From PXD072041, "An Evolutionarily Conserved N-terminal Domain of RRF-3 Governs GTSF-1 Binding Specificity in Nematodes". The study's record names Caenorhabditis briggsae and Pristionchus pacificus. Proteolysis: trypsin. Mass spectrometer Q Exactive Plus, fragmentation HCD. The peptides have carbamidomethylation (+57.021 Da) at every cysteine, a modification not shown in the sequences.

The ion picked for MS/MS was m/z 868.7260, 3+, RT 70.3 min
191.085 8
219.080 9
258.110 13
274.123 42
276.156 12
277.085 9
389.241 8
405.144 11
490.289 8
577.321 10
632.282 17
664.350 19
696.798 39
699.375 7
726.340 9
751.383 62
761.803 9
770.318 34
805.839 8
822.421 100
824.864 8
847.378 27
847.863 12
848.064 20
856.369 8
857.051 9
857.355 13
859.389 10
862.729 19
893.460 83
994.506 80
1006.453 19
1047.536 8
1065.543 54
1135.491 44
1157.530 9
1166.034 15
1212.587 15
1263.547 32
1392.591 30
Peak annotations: 276.156: y2 +EK, 389.241: y3 +L, 490.289: y4 +T, 577.321: y5 +S, 664.350: y6 +S, 751.383: y7 +S, 822.421: y8 +A, 893.460: y9 +A, 994.506: y10 +T, 1065.543: y11 +A, 1212.587: y12 +M[Oxidation], 1166.034: y21^2+, 274.123: b2 +LC, 859.389: b7, 1006.453: b8 +F, 1135.491: b9 +E, 1263.547: b10 +Q, 632.282: b10^2+, 1392.591: b11 +E, 696.798: b11^2+, 770.318: b12^2+ +M[Oxidation], 805.839: b13^2+ +A, 856.369: b14^2+ +T, 1047.536: y11-H2O, 1157.530: y21-NH3^2+, 726.340: b6-H2O, 761.803: b12-NH3^2+, 862.729: precursor-H2O^3+, 191.085: internal M[Oxidation]A-CO, 219.080: internal M[Oxidation]A, 258.110: internal EQ, 277.085: internal EM[Oxidation], 405.144: internal QEM[Oxidation]
Best hit: LCYVAHDFEQEM[Oxidation]ATAASSSTLEK, very high, 99%
Chemical formula: C110H170N28O41S2; Bond coverage: 16 of 22; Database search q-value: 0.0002; Organism: Pristionchus pacificus; Measured neutral mass: 2603.156 Da; Order not fixed by the main ion series: L1-C2, Y3-D7, E22-K23